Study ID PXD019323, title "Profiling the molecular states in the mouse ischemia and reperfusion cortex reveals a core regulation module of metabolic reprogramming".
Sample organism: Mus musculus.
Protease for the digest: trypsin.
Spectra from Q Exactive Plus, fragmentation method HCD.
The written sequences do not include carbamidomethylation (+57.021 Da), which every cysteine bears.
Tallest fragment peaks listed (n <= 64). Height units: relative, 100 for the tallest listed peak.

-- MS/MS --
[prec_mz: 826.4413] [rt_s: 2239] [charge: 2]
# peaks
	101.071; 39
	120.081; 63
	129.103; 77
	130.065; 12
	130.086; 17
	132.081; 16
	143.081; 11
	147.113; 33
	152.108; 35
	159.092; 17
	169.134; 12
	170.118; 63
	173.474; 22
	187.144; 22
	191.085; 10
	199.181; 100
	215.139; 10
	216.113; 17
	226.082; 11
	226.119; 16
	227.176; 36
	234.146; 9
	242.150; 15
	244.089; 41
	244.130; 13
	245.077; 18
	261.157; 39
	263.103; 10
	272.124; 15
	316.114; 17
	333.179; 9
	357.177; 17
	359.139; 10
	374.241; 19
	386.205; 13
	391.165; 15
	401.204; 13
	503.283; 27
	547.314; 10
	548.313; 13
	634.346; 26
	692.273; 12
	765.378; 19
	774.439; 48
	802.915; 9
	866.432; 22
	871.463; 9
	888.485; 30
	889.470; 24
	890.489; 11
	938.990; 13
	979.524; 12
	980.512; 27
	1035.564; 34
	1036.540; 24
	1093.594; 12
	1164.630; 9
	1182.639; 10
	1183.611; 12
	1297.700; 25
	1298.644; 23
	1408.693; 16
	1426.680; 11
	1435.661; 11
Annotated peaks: y1 +K = 147.113 | y2 +N = 261.157 | y3 +L = 374.241 | y4 +E = 503.283 | y6 +GK(hib) = 774.439 | y7 +N = 888.485 | y8 +F = 1035.564 | y9 +F = 1182.639 | b2 +LL = 227.176 | y1-H2O = 129.103 | y1-NH3 = 130.086 | y2-NH3 = 244.130 | y7-NH3 = 871.463 | y11-NH3 = 1408.693 | a2 = 199.181 | int(LQD) = 357.177 | int(NGK(hib)) = 386.205 | int(QDF) = 391.165 | int(GK(hib)E) = 401.204 | imm(Q) = 101.071 | imm(F) = 120.081
Ranking: {"LLQDFFNGK(hib)ELNK": "90%"}
Chemical formula: C76H118N18O23 | Precursor error: +3.8 ppm | Share of listed intensity explained: 47% | Backbone bonds with an ion: 9 of 12 | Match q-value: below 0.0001 | Measured neutral mass: 1650.868 Da | Residues whose order the peaks leave open: Q3-D4, G8-K9